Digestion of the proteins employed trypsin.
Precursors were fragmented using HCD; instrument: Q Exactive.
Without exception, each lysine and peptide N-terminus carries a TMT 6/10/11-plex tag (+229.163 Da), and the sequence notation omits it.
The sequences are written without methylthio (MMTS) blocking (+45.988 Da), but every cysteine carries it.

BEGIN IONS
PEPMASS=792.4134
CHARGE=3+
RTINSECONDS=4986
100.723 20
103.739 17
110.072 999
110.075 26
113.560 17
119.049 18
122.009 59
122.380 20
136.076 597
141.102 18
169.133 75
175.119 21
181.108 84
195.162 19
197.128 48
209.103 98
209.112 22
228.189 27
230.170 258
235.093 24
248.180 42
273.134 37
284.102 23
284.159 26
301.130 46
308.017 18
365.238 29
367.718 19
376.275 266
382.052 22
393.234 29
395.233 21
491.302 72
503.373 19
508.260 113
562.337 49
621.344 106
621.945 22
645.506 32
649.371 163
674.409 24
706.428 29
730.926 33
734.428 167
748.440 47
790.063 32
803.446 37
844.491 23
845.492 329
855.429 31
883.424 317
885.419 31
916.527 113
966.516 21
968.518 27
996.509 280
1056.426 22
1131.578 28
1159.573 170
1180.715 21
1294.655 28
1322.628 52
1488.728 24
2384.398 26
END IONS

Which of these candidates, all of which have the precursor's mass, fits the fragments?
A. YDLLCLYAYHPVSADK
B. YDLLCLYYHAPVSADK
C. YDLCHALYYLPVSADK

Candidate B: YDLLCLYYHAPVSADK. Counting the matched b and y ions gives 13 for A, 15 for B and 10 for C.

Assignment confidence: confident
Annotated peaks: 110.072 imm H; 136.076 imm Y; 169.133 internal-PV-CO; 181.108 internal-HA-CO; 197.128 internal-PV; 209.103 internal-HA; 230.170 tag ion; 273.134 internal-YH-CO; 284.159 internal-PVS; 301.130 internal-YH; 365.238 a1; 376.275 y1; 393.234 b1; 491.302 y2; 508.260 b2; 562.337 y3; 621.344 b3; 649.371 y4; 706.428 a4; 734.428 b4; 748.440 y5; 845.492 y6; 855.429 a5; 883.424 b5; 916.527 y7; 968.518 a6; 996.509 b6; 1131.578 a7; 1159.573 b7; 1322.628 b8